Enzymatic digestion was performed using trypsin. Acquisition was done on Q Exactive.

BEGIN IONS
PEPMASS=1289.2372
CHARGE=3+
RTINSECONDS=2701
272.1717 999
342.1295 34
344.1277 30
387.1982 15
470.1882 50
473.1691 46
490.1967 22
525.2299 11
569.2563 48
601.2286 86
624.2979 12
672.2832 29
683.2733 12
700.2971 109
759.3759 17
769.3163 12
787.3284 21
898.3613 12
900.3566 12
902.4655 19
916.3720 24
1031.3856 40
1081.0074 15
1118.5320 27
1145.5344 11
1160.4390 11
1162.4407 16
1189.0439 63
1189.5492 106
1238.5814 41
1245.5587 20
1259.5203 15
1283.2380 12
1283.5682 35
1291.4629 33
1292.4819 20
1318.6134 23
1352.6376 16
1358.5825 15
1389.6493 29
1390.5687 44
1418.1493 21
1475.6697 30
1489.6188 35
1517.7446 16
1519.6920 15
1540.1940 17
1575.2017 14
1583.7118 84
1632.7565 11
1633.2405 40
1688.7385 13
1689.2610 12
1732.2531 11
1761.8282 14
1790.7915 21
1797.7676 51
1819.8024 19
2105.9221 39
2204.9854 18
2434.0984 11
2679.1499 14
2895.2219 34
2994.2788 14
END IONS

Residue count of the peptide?
35 residues.

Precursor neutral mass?
That works out to 3864.690 Da: (m/z − 1.00728) × 3.

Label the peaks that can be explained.
y2 = 272.17, PDE internal = 342.13, b3 = 344.13, y3 = 387.20, PDEQ internal = 470.19, b4 = 473.17, PDEQV internal = 569.26, b5 = 601.23, b6-NH3 = 683.27, b6 = 700.30, y14 2+ = 759.38, b7-H2O = 769.32, b7 = 787.33, b8-H2O = 898.36, y8 = 902.47, b8 = 916.37, b9 = 1031.39, y20 2+ = 1081.01, y10 = 1118.53, y21 2+ = 1145.53, b10 = 1162.44, y22 2+ = 1189.04, y22 2+ isotope = 1189.55, y23 2+ = 1238.58, y34 3+ = 1245.56, prec-H2O 3+ = 1283.24, prec-NH3 3+ = 1283.57, b11 = 1291.46, b11 isotope = 1292.48, y12 = 1318.61, y25 2+ = 1352.64, y13 = 1389.65, b12 = 1390.57, y27 2+ = 1475.67, b13 = 1489.62, y14 = 1517.74, y28 2+ = 1540.19, y29-NH3 2+ = 1575.20, y29 2+ = 1583.71, y15 = 1632.76, y30 2+ = 1633.24, y31-NH3 2+ = 1688.74, y31-NH3 2+ isotope = 1689.26, b33 2+ = 1797.77

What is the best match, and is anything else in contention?
MPDEQVSEDMEVVSEQQNSADKAEASETESVVDPR
Estimated confidence: high, 98%